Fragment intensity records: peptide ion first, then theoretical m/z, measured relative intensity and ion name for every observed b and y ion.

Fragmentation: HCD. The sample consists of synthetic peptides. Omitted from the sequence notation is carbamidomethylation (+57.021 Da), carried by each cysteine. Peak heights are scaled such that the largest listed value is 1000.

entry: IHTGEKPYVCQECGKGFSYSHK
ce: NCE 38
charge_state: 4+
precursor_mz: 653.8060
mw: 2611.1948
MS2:
147.113 = 263 <y1>
251.150 = 1000 <b2>
284.172 = 225 <y2>
352.198 = 87 <b3>
371.204 = 165 <y3>
534.267 = 72 <y4>
538.262 = 56 <b5>
621.299 = 223 <y5>
650.293 = 69 <y11++>
768.367 = 140 <y6>
794.338 = 156 <y13++>
825.389 = 391 <y7>
843.872 = 139 <y14++>
925.403 = 68 <y15++>
953.484 = 79 <y8>
973.930 = 180 <y16++>
1010.505 = 73 <y9>
1170.536 = 82 <y10>
$$$$

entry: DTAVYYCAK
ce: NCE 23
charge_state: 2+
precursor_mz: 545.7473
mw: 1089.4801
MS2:
147.113 = 27 <y1>
217.082 = 225 <b2>
218.150 = 17 <y2>
288.119 = 281 <b3>
352.657 = 20 <y5++>
378.181 = 62 <y3>
387.187 = 237 <b4>
402.191 = 29 <y6++>
437.710 = 51 <y7++>
488.234 = 13 <y8++>
541.244 = 266 <y4>
550.251 = 37 <b5>
704.307 = 1000 <y5>
713.314 = 9 <b6>
803.376 = 436 <y6>
874.413 = 436 <y7>
$$$$

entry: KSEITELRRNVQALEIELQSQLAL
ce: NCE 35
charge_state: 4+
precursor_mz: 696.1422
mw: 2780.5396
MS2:
132.102 = 149 <y1>
203.139 = 198 <y2>
216.134 = 12 <b2>
316.223 = 28 <y3>
589.995 = 231 <b15+++>
627.690 = 214 <b16+++>
670.704 = 653 <b17+++>
708.399 = 112 <b18+++>
751.085 = 31 <b19+++>
763.426 = 19 <b13++>
819.968 = 53 <b14++>
884.489 = 461 <b15++>
941.031 = 233 <b16++>
1005.553 = 1000 <b17++>
1062.095 = 260 <b18++>
1126.124 = 62 <b19++>
1162.650 = 25 <y20++>
$$$$

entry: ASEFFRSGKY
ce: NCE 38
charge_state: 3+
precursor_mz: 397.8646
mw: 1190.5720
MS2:
159.076 = 339 <b2>
182.081 = 748 <y1>
305.669 = 35 <y5++>
310.176 = 142 <y2>
367.198 = 64 <y3>
379.203 = 61 <y6++>
452.737 = 123 <y7++>
454.230 = 126 <y4>
517.259 = 33 <y8++>
610.331 = 315 <y5>
757.399 = 967 <y6>
904.468 = 1000 <y7>
1033.510 = 57 <y8>
$$$$

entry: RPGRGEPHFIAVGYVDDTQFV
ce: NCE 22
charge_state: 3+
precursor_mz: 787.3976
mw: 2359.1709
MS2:
118.086 = 31 <y1>
254.161 = 38 <b2>
265.155 = 358 <y2>
327.178 = 42 <b6++>
393.213 = 46 <y3>
444.233 = 39 <b8++>
517.768 = 40 <b9++>
574.310 = 96 <b10++>
609.828 = 49 <b11++>
659.362 = 144 <b12++>
687.873 = 26 <b13++>
769.405 = 103 <b14++>
818.939 = 135 <b15++>
876.452 = 84 <b16++>
933.966 = 157 <b17++>
984.490 = 171 <b18++>
1034.528 = 24 <b9>
1043.468 = 41 <y9>
1048.519 = 1000 <b19++>
1054.016 = 30 <y19++>
1122.053 = 92 <b20++>
1142.536 = 28 <y10>
1213.573 = 25 <y11>
$$$$

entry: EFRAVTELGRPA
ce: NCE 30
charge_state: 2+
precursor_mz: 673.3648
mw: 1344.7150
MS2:
187.108 = 222 <y2>
400.230 = 39 <y4>
433.219 = 62 <b3>
513.314 = 161 <y5>
580.315 = 575 <b10++>
608.844 = 1000 <y11++>
743.405 = 86 <y7>
833.415 = 147 <b7>
842.473 = 41 <y8>
913.510 = 121 <y9>
946.499 = 27 <b8>
$$$$

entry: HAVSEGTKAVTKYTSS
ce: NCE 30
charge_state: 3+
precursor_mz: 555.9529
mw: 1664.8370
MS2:
106.050 = 148 <y1>
193.082 = 338 <y2>
209.103 = 1000 <b2>
294.130 = 165 <y3>
308.172 = 269 <b3>
341.661 = 37 <b7++>
393.206 = 74 <y7++>
395.204 = 52 <b4>
405.709 = 85 <b8++>
441.227 = 572 <b9++>
457.193 = 97 <y4>
490.762 = 253 <b10++>
492.772 = 214 <y9++>
524.246 = 274 <b5>
541.285 = 189 <b11++>
543.295 = 45 <y10++>
571.806 = 224 <y11++>
581.268 = 239 <b6>
585.288 = 194 <y5>
605.333 = 204 <b12++>
636.328 = 107 <y12++>
679.844 = 182 <y13++>
682.315 = 620 <b7>
686.336 = 511 <y6>
686.865 = 271 <b13++>
729.378 = 467 <y14++>
737.388 = 401 <b14++>
764.896 = 454 <y15++>
785.404 = 401 <y7>
810.410 = 116 <b8>
856.441 = 531 <y8>
984.536 = 72 <y9>
$$$$

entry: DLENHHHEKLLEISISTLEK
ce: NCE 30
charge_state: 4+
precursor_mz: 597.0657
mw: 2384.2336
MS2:
147.113 = 126 <y1>
229.118 = 69 <b2>
276.155 = 85 <y2>
289.163 = 33 <y5++>
345.705 = 25 <y6++>
373.664 = 20 <b6++>
389.239 = 94 <y3>
490.287 = 148 <y4>
499.248 = 57 <b12+++>
536.943 = 93 <b13+++>
565.953 = 100 <b14+++>
570.763 = 41 <b9++>
577.319 = 1000 <y5>
627.305 = 92 <b10++>
683.847 = 133 <b11++>
690.403 = 293 <y6>
719.715 = 145 <y18+++>
746.322 = 60 <b6>
748.368 = 528 <b12++>
777.435 = 643 <y7>
804.910 = 173 <b13++>
848.426 = 306 <b14++>
890.519 = 104 <y8>
$$$$

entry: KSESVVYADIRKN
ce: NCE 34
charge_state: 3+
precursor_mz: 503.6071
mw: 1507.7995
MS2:
133.061 = 140 <y1>
209.132 = 6 <y3++>
216.134 = 65 <b2>
261.156 = 55 <y2>
265.674 = 396 <y4++>
315.676 = 23 <b6++>
323.188 = 91 <y5++>
345.177 = 71 <b3>
358.706 = 230 <y6++>
397.208 = 25 <b7++>
417.257 = 153 <y3>
432.209 = 185 <b4>
440.238 = 409 <y7++>
489.772 = 136 <y8++>
530.341 = 1000 <y4>
531.277 = 899 <b5>
539.306 = 41 <y9++>
582.822 = 88 <y10++>
624.833 = 19 <b11++>
630.346 = 930 <b6>
645.368 = 822 <y5>
647.344 = 77 <y11++>
688.880 = 22 <b12++>
690.859 = 221 <y12++>
716.405 = 973 <y6>
793.409 = 167 <b7>
864.446 = 35 <b8>
879.468 = 857 <y7>
978.537 = 204 <y8>
1077.605 = 29 <y9>
1164.637 = 26 <y10>
$$$$

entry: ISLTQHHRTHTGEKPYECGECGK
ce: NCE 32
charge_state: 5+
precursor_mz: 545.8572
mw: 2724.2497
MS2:
147.113 = 327 <y1>
201.123 = 822 <b2>
204.134 = 292 <y2>
325.182 = 99 <b8+++>
364.165 = 517 <y3>
550.213 = 943 <y9++>
636.949 = 239 <y16+++>
682.635 = 774 <y17+++>
710.260 = 702 <y6>
728.322 = 784 <y18+++>
771.008 = 202 <y19+++>
804.690 = 1000 <y20+++>
839.302 = 530 <y7>
876.869 = 140 <y15++>
1002.366 = 240 <y8>
1099.418 = 458 <y9>
$$$$